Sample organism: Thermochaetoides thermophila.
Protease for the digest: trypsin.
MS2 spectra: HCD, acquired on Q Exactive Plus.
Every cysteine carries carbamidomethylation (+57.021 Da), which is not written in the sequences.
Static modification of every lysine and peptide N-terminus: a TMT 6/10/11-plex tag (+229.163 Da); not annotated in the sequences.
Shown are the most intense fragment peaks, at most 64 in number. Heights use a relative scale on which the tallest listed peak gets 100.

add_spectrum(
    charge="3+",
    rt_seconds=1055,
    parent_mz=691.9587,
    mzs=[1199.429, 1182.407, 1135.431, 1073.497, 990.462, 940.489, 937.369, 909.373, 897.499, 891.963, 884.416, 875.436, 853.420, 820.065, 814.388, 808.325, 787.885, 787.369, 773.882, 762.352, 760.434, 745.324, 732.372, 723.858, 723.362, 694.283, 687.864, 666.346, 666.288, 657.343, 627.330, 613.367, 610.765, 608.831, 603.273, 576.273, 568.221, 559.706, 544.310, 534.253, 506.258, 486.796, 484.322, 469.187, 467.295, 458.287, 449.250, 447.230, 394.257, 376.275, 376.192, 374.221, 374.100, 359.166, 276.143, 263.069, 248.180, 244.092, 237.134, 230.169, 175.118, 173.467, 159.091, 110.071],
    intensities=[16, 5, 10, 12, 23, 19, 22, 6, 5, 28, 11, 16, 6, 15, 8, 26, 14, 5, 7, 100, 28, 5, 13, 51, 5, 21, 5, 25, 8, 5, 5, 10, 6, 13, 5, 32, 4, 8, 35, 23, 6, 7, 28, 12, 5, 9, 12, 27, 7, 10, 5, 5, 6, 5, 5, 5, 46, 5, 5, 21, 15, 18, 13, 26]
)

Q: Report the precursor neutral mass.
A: Take the m/z, subtract 1.00728, multiply what remains by 3, and you get 2072.854 Da.

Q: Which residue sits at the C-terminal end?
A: Arginine (R)

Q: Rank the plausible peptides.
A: GSCCNEM[Oxidation]DIWEANSR - firm

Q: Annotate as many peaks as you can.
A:
159.091  Imm-W
175.118  y1
230.169  intact tag
359.166  y3-17
374.221  b2
376.192  y3
447.230  y4
506.258  a3
534.253  b3
576.273  y5
666.288  a4
694.283  b4
745.324  y6-17
762.352  y6
808.325  b5
875.436  y7
909.373  a6
937.369  b6
990.462  y8
1073.497  y9-64
1135.431  b8-64
1182.407  b8-17
1199.429  b8

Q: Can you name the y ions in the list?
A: y1, y3, y4, y5, y6, y7 and y8.

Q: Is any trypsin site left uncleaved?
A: There are none.

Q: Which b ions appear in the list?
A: b2, b3, b4, b5, b6 and b8.

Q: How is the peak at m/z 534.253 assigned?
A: Peak m/z 534.253 -> b3: the first 3 residues (GSC), charge 1+.